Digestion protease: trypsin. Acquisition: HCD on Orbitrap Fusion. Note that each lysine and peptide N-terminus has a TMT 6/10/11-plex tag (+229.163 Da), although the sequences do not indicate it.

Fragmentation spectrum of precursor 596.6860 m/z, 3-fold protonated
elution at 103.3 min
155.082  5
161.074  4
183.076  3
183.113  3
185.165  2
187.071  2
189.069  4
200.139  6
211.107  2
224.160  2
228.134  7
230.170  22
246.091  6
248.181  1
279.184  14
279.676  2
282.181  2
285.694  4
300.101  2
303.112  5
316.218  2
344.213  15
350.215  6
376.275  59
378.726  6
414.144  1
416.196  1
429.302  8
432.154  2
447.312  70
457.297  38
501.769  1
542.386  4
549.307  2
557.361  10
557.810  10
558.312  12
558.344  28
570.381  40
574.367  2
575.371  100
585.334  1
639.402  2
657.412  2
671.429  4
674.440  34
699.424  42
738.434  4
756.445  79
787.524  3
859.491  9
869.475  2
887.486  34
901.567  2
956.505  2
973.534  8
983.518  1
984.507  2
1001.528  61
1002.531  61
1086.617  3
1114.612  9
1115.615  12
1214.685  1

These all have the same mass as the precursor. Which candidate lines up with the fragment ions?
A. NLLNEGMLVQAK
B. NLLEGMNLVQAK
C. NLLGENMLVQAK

B, that is, NLLEGMNLVQAK. Count the b and y ions that match: 11 for A, 15 for B and 12 for C.

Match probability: 0.99
What each peak is:
int GM-CO	161.074
int EG	187.071
int GM	189.069
int NL-CO	200.139
y2²⁺	224.160
int NL	228.134
tag ion	230.170
int MN	246.091
y3-NH3²⁺	279.676
int GMN	303.112
a1	316.218
b1	344.213
y1	376.275
int GMNL	416.196
a2	429.302
int EGMN	432.154
y2	447.312
b2	457.297
a3	542.386
y3-H2O	557.361
y3-NH3	558.344
b3	570.381
y3	575.371
y4-NH3	657.412
a4	671.429
y4	674.440
b4	699.424
b5-H2O	738.434
b5	756.445
y5	787.524
a6	859.491
b6-H2O	869.475
b6	887.486
y6	901.567
a7	973.534
b7-H2O	983.518
b7-NH3	984.507
b7	1001.528
b7 isotope	1002.531
a8	1086.617
b8	1114.612
b8 isotope	1115.615